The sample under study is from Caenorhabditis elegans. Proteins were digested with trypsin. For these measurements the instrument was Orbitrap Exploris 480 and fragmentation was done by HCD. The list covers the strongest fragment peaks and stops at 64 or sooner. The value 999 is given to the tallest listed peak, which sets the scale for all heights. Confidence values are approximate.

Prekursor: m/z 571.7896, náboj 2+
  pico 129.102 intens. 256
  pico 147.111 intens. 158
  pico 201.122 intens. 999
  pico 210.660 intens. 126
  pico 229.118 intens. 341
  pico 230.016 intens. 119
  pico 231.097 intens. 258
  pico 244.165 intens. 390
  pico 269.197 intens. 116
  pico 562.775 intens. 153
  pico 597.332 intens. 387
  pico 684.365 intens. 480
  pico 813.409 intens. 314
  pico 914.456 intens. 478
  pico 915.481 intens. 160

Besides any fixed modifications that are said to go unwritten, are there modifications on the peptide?
Modifications to report: none.

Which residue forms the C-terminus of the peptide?
Lysine [K].

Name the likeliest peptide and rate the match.
DLTESPQQPK
Match confidence: very strong, 99%

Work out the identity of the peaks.
a2 = 201.122, y6 = 684.365, y8 = 914.456, y2 = 244.165, y5 = 597.332, b2 = 229.118, y7 = 813.409, TE internal = 231.097, y1-H2O = 129.102, y1 = 147.111

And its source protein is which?
Pseudocleavage protein nop-1 (nop-1, Q09314), residues 391 to 400.